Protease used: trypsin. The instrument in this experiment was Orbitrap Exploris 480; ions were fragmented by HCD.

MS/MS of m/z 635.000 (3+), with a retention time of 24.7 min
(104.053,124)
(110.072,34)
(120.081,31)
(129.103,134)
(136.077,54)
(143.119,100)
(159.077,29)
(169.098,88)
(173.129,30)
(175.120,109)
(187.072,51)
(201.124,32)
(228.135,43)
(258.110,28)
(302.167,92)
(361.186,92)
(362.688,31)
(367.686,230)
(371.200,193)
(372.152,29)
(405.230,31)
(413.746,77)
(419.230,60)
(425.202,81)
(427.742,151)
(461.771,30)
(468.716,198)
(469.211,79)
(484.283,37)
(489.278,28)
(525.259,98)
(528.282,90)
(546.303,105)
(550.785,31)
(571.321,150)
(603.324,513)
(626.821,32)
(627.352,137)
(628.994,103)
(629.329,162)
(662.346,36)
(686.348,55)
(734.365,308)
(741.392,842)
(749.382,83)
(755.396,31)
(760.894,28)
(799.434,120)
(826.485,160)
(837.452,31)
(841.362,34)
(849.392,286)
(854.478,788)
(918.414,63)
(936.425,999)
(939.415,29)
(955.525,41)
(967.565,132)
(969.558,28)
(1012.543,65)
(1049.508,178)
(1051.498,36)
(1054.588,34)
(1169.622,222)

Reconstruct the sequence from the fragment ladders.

A precursor at m/z 635.000 with charge 3+ means a neutral mass of 1901.978 Da.

y ladder from the C-terminus, baseline water + proton = 19.018:
y1 175.120: +156.102 = R
y ion 361.186: +186.066 = possibly W, or A + D, or E + G
y ion 489.278: +128.092 = K
y ion 546.303: +57.025 = G
y ion 603.324: +57.021 = G
y ion 734.365: +131.041 = M
y ion 849.392: +115.027 = D
y ion 936.425: +87.033 = S
y ion 1049.508: +113.083 = L/I
Step from the last y ion to MH+: 853.48 = a stretch that the mass alone does not identify

b ions in order from the N-terminus, measured from a proton (1.007):
b ion 528.282: +527.275 = a stretch that the mass alone does not identify
b ion 627.352: +99.070 = V
b ion 741.392: +114.040 = N
b ion 854.478: +113.086 = L/I
b ion 967.565: +113.087 = L/I
b ion 1054.588: +87.023 = S
b ion 1169.622: +115.034 = D

Result: <gap 527.275>VNLLSDMGGK<gap 186.066>R, incomplete where a mass is shown. L = Leu or Ile.

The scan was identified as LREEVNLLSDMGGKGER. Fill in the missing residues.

The gap of 527.275 is LREE, calculated 527.270.
The gap of 186.066 is GE, calculated 186.064.
Calculated mass 1901.963 Da; observed 1901.978 Da.

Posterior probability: 99%
Peak annotations: y(9)+ = 936.425; b(6)+ = 741.392; b(7)+ = 854.478; y(6)+ = 603.324; y(7)+ = 734.365; y(8)+ = 849.392; y(7)++ = 367.686; b(10)+ = 1169.622; y(9)++ = 468.716; b(6)++ = 371.200; y(10)+ = 1049.508; p-NH3+++ = 629.329; a(7)+ = 826.485; b(7)++ = 427.742; b(5)+ = 627.352; b(8)+ = 967.565; immonium M = 104.053; y(1)+ = 175.120; y(5)+ = 546.303; p-H2O+++ = 628.994; y(10)++ = 525.259; y(3)+ = 361.186; y(6)++ = 302.167; b(4)+ = 528.282; y(8)++ = 425.202; y(9)-H2O+ = 918.414; b(7)-NH3++ = 419.230; int GE = 187.072; int NL = 228.135; b(8)++ = 484.283; b(9)+ = 1054.588; int LS = 201.124; b(6)-NH3++ = 362.688; b(7)-NH3+ = 837.452; int LS-CO = 173.129; int GE-CO = 159.077; y(4)+ = 489.278